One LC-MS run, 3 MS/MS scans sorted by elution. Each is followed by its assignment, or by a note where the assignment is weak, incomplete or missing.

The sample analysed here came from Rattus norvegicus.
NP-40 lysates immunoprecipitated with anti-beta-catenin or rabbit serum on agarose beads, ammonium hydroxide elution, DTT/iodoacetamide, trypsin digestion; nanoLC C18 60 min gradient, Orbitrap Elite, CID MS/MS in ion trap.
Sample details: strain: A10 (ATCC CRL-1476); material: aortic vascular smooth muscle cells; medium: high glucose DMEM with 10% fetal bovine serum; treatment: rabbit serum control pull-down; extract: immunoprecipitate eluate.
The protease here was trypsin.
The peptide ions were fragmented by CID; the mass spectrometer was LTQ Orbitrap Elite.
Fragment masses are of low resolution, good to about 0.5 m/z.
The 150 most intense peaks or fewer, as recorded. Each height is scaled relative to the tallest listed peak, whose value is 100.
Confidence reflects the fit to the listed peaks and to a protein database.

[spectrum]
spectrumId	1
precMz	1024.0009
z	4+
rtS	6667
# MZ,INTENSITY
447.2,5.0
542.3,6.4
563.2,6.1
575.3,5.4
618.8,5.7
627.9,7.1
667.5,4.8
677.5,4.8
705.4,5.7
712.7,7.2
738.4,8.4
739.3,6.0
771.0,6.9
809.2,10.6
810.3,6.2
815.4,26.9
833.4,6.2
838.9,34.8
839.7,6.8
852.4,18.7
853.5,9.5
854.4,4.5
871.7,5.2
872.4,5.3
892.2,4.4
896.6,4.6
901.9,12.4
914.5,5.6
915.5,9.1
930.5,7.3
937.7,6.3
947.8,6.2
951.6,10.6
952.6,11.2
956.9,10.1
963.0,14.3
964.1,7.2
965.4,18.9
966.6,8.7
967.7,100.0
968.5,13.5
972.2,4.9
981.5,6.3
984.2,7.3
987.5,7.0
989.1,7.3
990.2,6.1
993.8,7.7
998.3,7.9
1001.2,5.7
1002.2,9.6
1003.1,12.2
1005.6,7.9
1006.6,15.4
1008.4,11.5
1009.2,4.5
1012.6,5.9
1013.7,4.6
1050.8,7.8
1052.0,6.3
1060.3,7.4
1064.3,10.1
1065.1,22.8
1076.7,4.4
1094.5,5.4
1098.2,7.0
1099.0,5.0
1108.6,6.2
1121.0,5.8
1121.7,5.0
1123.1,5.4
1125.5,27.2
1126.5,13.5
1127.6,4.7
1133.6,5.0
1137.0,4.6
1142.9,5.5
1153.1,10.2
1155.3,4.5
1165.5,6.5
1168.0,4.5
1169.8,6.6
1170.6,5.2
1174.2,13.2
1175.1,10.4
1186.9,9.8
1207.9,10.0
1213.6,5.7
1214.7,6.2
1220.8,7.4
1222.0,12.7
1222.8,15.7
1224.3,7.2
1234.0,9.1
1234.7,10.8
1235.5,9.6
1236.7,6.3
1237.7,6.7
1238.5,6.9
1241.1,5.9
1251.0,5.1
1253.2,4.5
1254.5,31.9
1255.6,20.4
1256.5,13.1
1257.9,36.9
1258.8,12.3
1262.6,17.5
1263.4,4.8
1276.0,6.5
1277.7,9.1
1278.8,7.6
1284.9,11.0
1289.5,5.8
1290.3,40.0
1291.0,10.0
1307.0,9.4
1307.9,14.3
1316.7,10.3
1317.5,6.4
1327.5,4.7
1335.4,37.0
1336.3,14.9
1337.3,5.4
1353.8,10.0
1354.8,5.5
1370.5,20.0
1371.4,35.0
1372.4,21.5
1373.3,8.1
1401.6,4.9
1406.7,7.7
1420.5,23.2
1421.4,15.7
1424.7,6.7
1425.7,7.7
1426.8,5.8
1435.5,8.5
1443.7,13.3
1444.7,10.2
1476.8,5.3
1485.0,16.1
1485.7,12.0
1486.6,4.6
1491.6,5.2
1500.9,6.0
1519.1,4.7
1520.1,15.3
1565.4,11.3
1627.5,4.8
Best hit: IIPTLEEGLQLPSPTATSQLPLESDAVEC(+57.02)LNYQHYK, carrying a potassium ion in place of a proton (+37.956 Da) at an undetermined site (0.40) / anything else (0.60)
Ions assigned: 1335.4 is b25^2, 1254.5 is y9, 1125.5 is y8, 1420.5 is b27^2, 1255.6 is y9 iso1, 1370.5 is b26^2, 965.4 is y7, 852.4 is y6, 1485.0 is b28^2, 963.0 is y25^3, 1126.5 is y8 iso1, 1443.7 is y25^2, 1353.8 is y10, 1277.7 is b24^2, 1234.0 is b23^2, 738.4 is y5, 1424.7 is y11, 1354.8 is y10 iso1, 575.3 is y4, 447.2 is y3, 667.5 is b6

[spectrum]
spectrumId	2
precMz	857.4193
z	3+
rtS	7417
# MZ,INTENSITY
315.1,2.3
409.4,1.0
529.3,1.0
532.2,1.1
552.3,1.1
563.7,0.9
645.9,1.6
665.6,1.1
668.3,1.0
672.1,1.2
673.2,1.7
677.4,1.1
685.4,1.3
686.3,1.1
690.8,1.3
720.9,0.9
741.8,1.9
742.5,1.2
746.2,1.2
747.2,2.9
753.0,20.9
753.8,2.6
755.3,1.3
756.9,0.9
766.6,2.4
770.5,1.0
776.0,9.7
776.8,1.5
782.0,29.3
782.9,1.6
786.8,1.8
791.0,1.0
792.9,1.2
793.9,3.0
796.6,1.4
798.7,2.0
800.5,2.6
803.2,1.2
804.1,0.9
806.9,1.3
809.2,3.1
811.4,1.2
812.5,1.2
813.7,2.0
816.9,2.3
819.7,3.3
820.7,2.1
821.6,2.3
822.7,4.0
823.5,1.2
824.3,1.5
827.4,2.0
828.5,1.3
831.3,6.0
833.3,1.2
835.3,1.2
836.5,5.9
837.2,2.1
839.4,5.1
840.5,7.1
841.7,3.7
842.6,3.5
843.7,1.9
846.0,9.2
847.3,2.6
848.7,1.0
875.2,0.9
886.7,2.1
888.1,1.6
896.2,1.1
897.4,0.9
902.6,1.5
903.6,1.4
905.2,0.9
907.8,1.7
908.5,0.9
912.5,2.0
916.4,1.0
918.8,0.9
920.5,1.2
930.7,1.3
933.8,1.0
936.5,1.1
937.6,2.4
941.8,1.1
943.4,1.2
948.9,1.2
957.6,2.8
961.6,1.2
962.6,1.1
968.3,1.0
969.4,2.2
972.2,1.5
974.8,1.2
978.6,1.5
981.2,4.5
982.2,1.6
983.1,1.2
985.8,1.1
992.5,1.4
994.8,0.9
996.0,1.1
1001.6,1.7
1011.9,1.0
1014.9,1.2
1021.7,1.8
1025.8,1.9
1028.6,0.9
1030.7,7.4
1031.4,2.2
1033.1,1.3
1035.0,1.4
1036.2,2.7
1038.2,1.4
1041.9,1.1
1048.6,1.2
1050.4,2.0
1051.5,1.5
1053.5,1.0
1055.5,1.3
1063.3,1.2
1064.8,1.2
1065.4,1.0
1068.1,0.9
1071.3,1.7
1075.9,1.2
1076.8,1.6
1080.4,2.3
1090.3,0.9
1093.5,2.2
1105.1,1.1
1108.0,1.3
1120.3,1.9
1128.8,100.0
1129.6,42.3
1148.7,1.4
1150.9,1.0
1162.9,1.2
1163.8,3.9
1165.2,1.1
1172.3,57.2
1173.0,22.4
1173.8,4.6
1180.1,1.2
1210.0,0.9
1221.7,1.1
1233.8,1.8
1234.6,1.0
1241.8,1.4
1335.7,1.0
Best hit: no reliable match

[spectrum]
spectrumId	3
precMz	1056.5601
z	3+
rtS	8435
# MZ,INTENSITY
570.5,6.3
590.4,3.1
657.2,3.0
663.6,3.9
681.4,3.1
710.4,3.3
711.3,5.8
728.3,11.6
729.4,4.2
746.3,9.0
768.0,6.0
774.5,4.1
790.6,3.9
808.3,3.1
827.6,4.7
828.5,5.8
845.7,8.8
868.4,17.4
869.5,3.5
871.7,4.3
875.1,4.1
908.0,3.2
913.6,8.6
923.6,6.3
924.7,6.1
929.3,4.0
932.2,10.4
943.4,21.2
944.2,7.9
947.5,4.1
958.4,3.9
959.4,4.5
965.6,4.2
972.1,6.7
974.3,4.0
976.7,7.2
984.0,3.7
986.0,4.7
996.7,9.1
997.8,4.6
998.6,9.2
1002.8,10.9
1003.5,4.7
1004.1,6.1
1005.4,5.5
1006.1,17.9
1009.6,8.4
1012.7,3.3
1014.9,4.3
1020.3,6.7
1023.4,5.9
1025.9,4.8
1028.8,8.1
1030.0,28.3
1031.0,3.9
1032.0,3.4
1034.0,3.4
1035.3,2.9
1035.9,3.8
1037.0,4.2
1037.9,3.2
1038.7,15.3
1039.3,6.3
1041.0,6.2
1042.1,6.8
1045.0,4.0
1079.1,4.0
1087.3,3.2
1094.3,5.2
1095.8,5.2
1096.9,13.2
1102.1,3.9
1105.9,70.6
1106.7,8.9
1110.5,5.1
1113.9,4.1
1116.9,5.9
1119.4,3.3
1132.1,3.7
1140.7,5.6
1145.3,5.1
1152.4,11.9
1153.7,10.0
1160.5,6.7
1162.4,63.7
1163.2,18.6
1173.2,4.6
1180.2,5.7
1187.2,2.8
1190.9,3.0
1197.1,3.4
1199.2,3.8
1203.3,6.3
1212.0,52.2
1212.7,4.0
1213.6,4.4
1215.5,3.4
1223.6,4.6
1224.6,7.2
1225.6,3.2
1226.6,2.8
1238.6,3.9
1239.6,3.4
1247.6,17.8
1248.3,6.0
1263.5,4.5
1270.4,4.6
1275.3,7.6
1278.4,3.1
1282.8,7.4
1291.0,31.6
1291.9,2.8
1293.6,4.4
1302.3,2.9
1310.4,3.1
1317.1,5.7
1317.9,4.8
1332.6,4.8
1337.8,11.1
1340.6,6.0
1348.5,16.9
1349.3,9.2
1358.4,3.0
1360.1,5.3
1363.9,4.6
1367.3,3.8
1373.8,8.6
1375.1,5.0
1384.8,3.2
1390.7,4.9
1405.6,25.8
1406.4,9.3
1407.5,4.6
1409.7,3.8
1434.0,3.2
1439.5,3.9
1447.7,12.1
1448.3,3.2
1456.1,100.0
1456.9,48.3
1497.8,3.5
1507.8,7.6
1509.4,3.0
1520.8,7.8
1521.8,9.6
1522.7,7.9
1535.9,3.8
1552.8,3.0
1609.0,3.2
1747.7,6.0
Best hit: (+57.02)-SITNDSAVLSLFQSINSTHPQLLELLNR (0.40) / anything else (0.60)
Ions assigned: 1456.1 is y26^2, 1105.9 is y19^2, 1162.4 is y20^2, 1212.0 is y21^2, 1291.0 is y23^2, 1405.6 is y25^2, 1247.6 is y22^2, 868.4 is y15^2, 1348.5 is y24^2, 728.3 is b7-18, 932.2 is y16^2, 998.6 is y8, 996.7 is y17-18^2, 746.3 is b7, 1520.8 is b14, 1095.8 is y9, 729.4 is b7-18 iso1, 958.4 is b9